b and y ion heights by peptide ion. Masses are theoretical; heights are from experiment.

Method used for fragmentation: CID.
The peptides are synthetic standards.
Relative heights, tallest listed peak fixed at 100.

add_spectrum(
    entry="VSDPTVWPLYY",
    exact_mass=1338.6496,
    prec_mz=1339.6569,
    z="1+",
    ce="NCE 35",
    ions=[(458.229, 1.0, "y3+"), (555.281, 25.0, "y4+"), (599.304, 3.0, "b6+"), (741.361, 93.0, "y5+"), (785.383, 79.0, "b7+"), (840.429, 3.0, "y6+"), (882.436, 8.0, "b8+"), (995.520, 24.0, "b9+"), (1038.530, 14.0, "y8+"), (1153.556, 3.0, "y9+"), (1158.583, 100.0, "b10+")]
)

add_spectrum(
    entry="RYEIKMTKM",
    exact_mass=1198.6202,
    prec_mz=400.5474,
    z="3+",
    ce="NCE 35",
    ions=[(150.058, 15.0, "y1+"), (225.111, 2.0, "b3++"), (255.624, 5.0, "y4++"), (278.153, 6.0, "y2+"), (281.653, 2.0, "b4++"), (320.172, 14.0, "b2+"), (345.700, 3.0, "b5++"), (376.214, 100.0, "y6++"), (379.201, 23.0, "y3+"), (411.221, 3.0, "b6++"), (449.214, 89.0, "b3+"), (461.744, 4.0, "b7++"), (510.241, 38.0, "y4+"), (522.267, 5.0, "y8++"), (525.792, 56.0, "b8++"), (562.298, 26.0, "b4+"), (638.336, 5.0, "y5+"), (690.393, 6.0, "b5+"), (821.434, 2.0, "b6+"), (922.482, 2.0, "b7+")]
)

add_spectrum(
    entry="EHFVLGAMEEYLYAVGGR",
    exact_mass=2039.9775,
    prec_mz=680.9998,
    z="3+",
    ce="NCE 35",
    ions=[(232.140, 13.0, "y2+"), (289.162, 49.0, "y3+"), (311.669, 1.0, "y6++"), (368.211, 3.0, "y7++"), (388.230, 54.0, "y4+"), (414.177, 3.0, "b3+"), (443.218, 2.0, "b8++"), (449.743, 4.0, "y8++"), (459.267, 51.0, "y5+"), (507.739, 3.0, "b9++"), (513.246, 2.0, "b4+"), (514.264, 2.0, "y9++"), (572.261, 14.0, "b10++"), (622.331, 92.0, "y6+"), (626.330, 3.0, "b5+"), (644.306, 11.0, "y11++"), (653.792, 40.0, "b11++"), (710.334, 63.0, "b12++"), (735.415, 28.0, "y7+"), (754.388, 7.0, "b7+"), (764.877, 2.0, "y14++"), (791.866, 58.0, "b13++"), (814.411, 4.0, "y15++"), (827.385, 96.0, "b14++"), (876.919, 100.0, "b15++"), (885.429, 5.0, "b8+"), (887.945, 2.0, "y16++"), (898.478, 14.0, "y8+"), (905.429, 64.0, "b16++"), (933.940, 10.0, "b17++"), (1014.471, 4.0, "b9+"), (1027.521, 3.0, "y9+"), (1143.514, 5.0, "b10+"), (1156.563, 2.0, "y10+"), (1306.577, 4.0, "b11+"), (1419.661, 2.0, "b12+")]
)

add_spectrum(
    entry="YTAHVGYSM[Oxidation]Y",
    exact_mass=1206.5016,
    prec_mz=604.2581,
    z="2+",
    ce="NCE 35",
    ions=[(182.081, 4.0, "y1+"), (265.118, 4.0, "b2+"), (329.117, 6.0, "y2+"), (416.149, 14.0, "y3+"), (440.203, 13.0, "b8++"), (473.214, 9.0, "b4+"), (513.721, 100.0, "b9++"), (522.726, 8.0, "y9++"), (572.283, 46.0, "b5+"), (579.212, 4.0, "y4+"), (629.304, 5.0, "b6+"), (636.233, 5.0, "y5+"), (735.302, 5.0, "y6+"), (792.367, 26.0, "b7+"), (872.361, 2.0, "y7+"), (879.400, 10.0, "b8+"), (943.398, 9.0, "y8+"), (1026.435, 14.0, "b9+"), (1044.446, 2.0, "y9+")]
)

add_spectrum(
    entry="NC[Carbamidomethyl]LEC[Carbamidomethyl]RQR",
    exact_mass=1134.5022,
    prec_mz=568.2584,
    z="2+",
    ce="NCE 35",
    ions=[(175.119, 22.2, "y1+"), (275.081, 88.9, "b2+"), (303.178, 33.3, "y2+"), (310.158, 100.0, "y4++"), (388.165, 44.4, "b3+"), (431.222, 44.4, "y6++"), (459.279, 11.1, "y3+"), (481.203, 22.2, "b7++"), (511.237, 55.6, "y7++"), (517.208, 44.4, "b4+"), (619.309, 88.9, "y4+"), (833.339, 33.3, "b6+"), (861.436, 22.2, "y6+"), (961.398, 44.4, "b7+")]
)

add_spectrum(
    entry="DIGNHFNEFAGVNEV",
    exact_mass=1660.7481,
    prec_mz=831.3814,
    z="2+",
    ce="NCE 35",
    ions=[(361.172, 13.0, "y3+"), (400.183, 6.0, "b4+"), (460.240, 1.0, "y4+"), (517.262, 8.0, "y5+"), (588.299, 11.0, "y6+"), (601.765, 5.0, "b11++"), (651.299, 12.0, "b12++"), (684.310, 2.0, "b6+"), (708.321, 11.0, "b13++"), (717.326, 9.0, "y13++"), (735.367, 9.0, "y7+"), (772.842, 100.0, "b14++"), (798.353, 7.0, "b7+"), (864.410, 3.0, "y8+"), (927.396, 16.0, "b8+"), (1074.464, 24.0, "b9+"), (1145.501, 39.0, "b10+"), (1202.522, 7.0, "b11+"), (1301.591, 51.0, "b12+"), (1415.634, 5.0, "b13+")]
)

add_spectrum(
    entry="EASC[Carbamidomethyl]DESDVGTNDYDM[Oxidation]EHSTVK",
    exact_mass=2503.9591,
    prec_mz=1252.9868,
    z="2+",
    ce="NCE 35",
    ions=[(434.261, 7.4, "y4+"), (563.177, 12.3, "b5+"), (571.320, 11.1, "y5+"), (677.783, 1.2, "y11++"), (692.219, 6.2, "b6+"), (700.362, 3.7, "y6+"), (779.251, 4.9, "b7+"), (806.351, 13.6, "y14++"), (847.398, 40.7, "y7+"), (863.865, 8.6, "y15++"), (894.278, 21.0, "b8+"), (907.381, 9.9, "y16++"), (962.425, 17.3, "y8+"), (971.902, 18.5, "y17++"), (993.347, 29.6, "b9+"), (1029.416, 4.9, "y18++"), (1050.368, 1.2, "b10+"), (1079.876, 3.7, "b19++"), (1109.431, 11.1, "y19++"), (1125.488, 43.2, "y9+"), (1130.400, 4.9, "b20++"), (1151.416, 4.9, "b11+"), (1152.947, 23.5, "y20++"), (1179.934, 11.1, "b21++"), (1188.466, 34.6, "y21++"), (1240.515, 17.3, "y10+"), (1265.459, 3.7, "b12+"), (1354.558, 22.2, "y11+"), (1380.486, 7.4, "b13+"), (1455.606, 19.8, "y12+"), (1512.627, 100.0, "y13+"), (1543.549, 3.7, "b14+"), (1611.696, 43.2, "y14+"), (1658.576, 8.6, "b15+"), (1726.722, 21.0, "y15+"), (1813.755, 19.8, "y16+"), (1934.654, 1.2, "b17+"), (1942.797, 3.7, "y17+")]
)

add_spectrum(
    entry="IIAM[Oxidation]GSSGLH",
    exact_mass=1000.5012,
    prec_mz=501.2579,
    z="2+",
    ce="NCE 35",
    ions=[(156.077, 2.0, "y1+"), (227.175, 22.0, "b2+"), (298.213, 5.0, "b3+"), (326.182, 3.0, "y3+"), (352.655, 4.0, "y7++"), (388.174, 47.0, "y8++"), (413.214, 6.0, "y4+"), (445.248, 17.0, "b4+"), (557.268, 26.0, "y6+"), (589.301, 1.0, "b6+"), (676.333, 1.0, "b7+"), (704.303, 16.0, "y7+"), (775.340, 100.0, "y8+"), (846.439, 3.0, "b9+"), (888.424, 3.0, "y9+")]
)

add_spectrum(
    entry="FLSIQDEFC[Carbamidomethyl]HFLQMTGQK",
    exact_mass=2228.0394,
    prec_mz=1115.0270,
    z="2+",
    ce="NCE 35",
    ions=[(332.193, 15.9, "y3+"), (348.192, 8.0, "b3+"), (433.241, 28.4, "y4+"), (545.279, 2.3, "y9++"), (564.281, 48.9, "y5+"), (589.334, 2.3, "b5+"), (625.294, 3.4, "y10++"), (639.285, 3.4, "b10++"), (692.340, 37.5, "y6+"), (704.361, 11.4, "b6+"), (712.819, 3.4, "b11++"), (763.350, 11.4, "y12++"), (769.361, 3.4, "b12++"), (805.424, 64.8, "y7+"), (820.863, 22.7, "y13++"), (833.404, 14.8, "b7+"), (884.893, 34.1, "y14++"), (898.910, 9.1, "b14++"), (941.435, 39.8, "y15++"), (949.434, 18.2, "b15++"), (952.492, 72.7, "y8+"), (977.945, 12.5, "b16++"), (980.472, 18.2, "b8+"), (984.951, 100.0, "y16++"), (1041.493, 29.5, "y17++"), (1089.551, 85.2, "y9+"), (1140.503, 6.8, "b9+"), (1249.582, 76.1, "y10+"), (1277.562, 47.7, "b10+"), (1396.650, 84.1, "y11+"), (1424.630, 42.0, "b11+"), (1525.693, 63.6, "y12+"), (1537.714, 70.5, "b12+"), (1640.720, 51.1, "y13+"), (1665.773, 55.7, "b13+"), (1768.778, 23.9, "y14+"), (1796.813, 23.9, "b14+"), (1881.862, 6.8, "y15+"), (1897.861, 17.0, "b15+"), (1954.883, 5.7, "b16+"), (1968.894, 3.4, "y16+")]
)

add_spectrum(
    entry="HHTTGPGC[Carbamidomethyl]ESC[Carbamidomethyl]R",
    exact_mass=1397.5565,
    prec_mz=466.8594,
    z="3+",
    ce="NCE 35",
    ions=[(175.119, 6.1, "y1+"), (211.594, 2.0, "y3++"), (239.114, 6.1, "b4++"), (275.125, 20.4, "b2+"), (276.116, 10.2, "y4++"), (316.151, 4.1, "b6++"), (335.150, 28.6, "y2+"), (344.662, 53.1, "b7++"), (356.131, 61.2, "y5++"), (376.173, 8.2, "b3+"), (384.642, 2.0, "y6++"), (422.182, 91.8, "y3+"), (424.677, 97.9, "b8++"), (433.168, 100.0, "y7++"), (461.679, 77.5, "y8++"), (477.220, 2.0, "b4+"), (489.198, 73.5, "b9++"), (512.203, 24.5, "y9++"), (532.714, 4.1, "b10++"), (534.242, 77.5, "b5+"), (551.224, 100.0, "y4+"), (562.727, 26.5, "y10++"), (612.730, 10.2, "b11++"), (631.295, 16.3, "b6+"), (688.316, 24.5, "b7+"), (711.255, 32.6, "y5+"), (768.276, 42.8, "y6+"), (848.347, 8.2, "b8+")]
)

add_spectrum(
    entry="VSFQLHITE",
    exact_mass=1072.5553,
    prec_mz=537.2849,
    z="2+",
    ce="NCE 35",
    ions=[(187.108, 24.3, "b2+"), (249.108, 40.6, "y2+"), (250.129, 2.7, "y4++"), (334.176, 2.7, "b3+"), (356.692, 2.7, "b6++"), (362.192, 8.1, "y3+"), (370.701, 8.1, "y6++"), (413.235, 2.7, "b7++"), (444.235, 100.0, "y7++"), (462.235, 29.7, "b4+"), (463.758, 94.6, "b8++"), (487.751, 16.2, "y8++"), (499.251, 64.8, "y4+"), (575.319, 16.2, "b5+"), (612.335, 45.9, "y5+"), (712.378, 21.6, "b6+"), (740.394, 35.1, "y6+"), (825.462, 62.2, "b7+"), (887.462, 86.5, "y7+"), (926.509, 83.8, "b8+"), (974.494, 24.3, "y8+")]
)

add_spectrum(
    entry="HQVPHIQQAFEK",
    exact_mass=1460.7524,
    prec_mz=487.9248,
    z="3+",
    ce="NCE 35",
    ions=[(147.113, 7.0, "y1+"), (183.100, 1.0, "b3++"), (212.116, 2.0, "y3++"), (266.125, 14.0, "b2+"), (276.155, 7.0, "y2+"), (300.156, 65.0, "b5++"), (311.663, 2.0, "y5++"), (356.698, 13.0, "b6++"), (365.193, 19.0, "b3+"), (375.693, 4.0, "y6++"), (420.727, 27.0, "b7++"), (423.224, 13.0, "y3+"), (432.235, 22.0, "y7++"), (462.246, 7.0, "b4+"), (494.261, 5.0, "y4+"), (500.764, 14.0, "y8++"), (520.275, 67.0, "b9++"), (549.291, 42.0, "y9++"), (593.809, 37.0, "b10++"), (599.305, 100.0, "b5+"), (622.320, 26.0, "y5+"), (658.331, 58.0, "b11++"), (662.854, 43.0, "y11++"), (712.389, 14.0, "b6+"), (750.378, 41.0, "y6+"), (840.448, 4.0, "b7+"), (863.462, 31.0, "y7+"), (968.506, 2.0, "b8+"), (1000.521, 2.0, "y8+"), (1097.574, 10.0, "y9+")]
)

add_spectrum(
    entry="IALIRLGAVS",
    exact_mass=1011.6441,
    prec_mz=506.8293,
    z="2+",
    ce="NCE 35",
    ions=[(185.128, 14.0, "b2+"), (205.118, 7.0, "y2+"), (276.155, 3.0, "y3+"), (298.213, 12.0, "b3+"), (333.177, 4.0, "y4+"), (404.774, 14.0, "b8++"), (411.297, 7.0, "b4+"), (414.769, 24.0, "y8++"), (446.261, 10.0, "y5+"), (450.287, 3.0, "y9++"), (454.308, 100.0, "b9++"), (567.398, 16.0, "b5+"), (602.362, 25.0, "y6+"), (680.482, 9.0, "b6+"), (715.446, 28.0, "y7+"), (737.503, 17.0, "b7+"), (808.540, 35.0, "b8+"), (828.530, 54.0, "y8+"), (899.567, 8.0, "y9+"), (907.609, 10.0, "b9+")]
)